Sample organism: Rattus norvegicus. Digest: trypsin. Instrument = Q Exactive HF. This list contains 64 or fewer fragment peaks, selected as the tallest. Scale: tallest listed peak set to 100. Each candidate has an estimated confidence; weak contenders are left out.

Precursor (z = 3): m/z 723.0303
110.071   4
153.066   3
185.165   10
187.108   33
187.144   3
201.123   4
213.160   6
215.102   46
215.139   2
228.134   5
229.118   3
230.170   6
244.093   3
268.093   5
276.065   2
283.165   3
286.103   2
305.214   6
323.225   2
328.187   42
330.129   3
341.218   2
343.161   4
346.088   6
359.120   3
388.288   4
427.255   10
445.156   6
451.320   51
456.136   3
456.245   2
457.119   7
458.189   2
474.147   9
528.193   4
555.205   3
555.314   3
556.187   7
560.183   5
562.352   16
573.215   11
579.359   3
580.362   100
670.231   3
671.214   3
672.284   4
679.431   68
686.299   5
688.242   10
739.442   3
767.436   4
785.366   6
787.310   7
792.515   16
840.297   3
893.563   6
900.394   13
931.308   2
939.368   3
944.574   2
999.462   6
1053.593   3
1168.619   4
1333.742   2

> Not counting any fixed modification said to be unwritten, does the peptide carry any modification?
Yes, specifically carbamidomethylation on C11 and a TMTpro tag on K16.

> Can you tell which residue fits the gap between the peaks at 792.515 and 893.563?
Observed difference: 101.048. Matching residue: threonine (T). Residue mass: 101.048.

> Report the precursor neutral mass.
Multiplying (m/z − 1.00728) by 3 gives a neutral mass of 2166.069 Da.

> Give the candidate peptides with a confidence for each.
DVIVQDDDVDC[Carbamidomethyl]TLVEK[TMTpro]
Posterior probability: 99%

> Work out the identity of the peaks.
m/z 451.320: y1
m/z 580.362: y2
m/z 679.431: y3
m/z 792.515: y4
m/z 893.563: y5
m/z 1053.593: y6
m/z 1168.619: y7
m/z 215.102: b2
m/z 328.187: b3
m/z 427.255: b4
m/z 555.314: b5
m/z 785.366: b7
m/z 900.394: b8
m/z 999.462: b9
m/z 562.352: y2-H2O
m/z 187.108: a2
m/z 185.165: int VI-CO
m/z 187.144: int TL-CO
m/z 201.123: int VE-CO
m/z 213.160: int VI
m/z 215.139: int TL
m/z 228.134: int VQ
m/z 229.118: int VE
m/z 244.093: int QD
m/z 276.065: int DC[Carbamidomethyl]
m/z 330.129: int DDV
m/z 341.218: int IVQ
m/z 343.161: int VQD
m/z 346.088: int DDD
m/z 359.120: int QDD
m/z 445.156: int DDDV
m/z 456.245: int IVQD
m/z 458.189: int VQDD
m/z 474.147: int QDDD
m/z 305.214: whole tag

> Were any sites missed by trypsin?
Missed sites: 0.

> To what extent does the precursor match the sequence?
With a calculated m/z of 723.0302, the error comes to +0.2 ppm.

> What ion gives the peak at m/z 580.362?
m/z: 580.362 | Ion: y2 | Description: the last 2 residues (EK), charge 1+

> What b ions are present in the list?
b2, b3, b4, b5, b7, b8 and b9.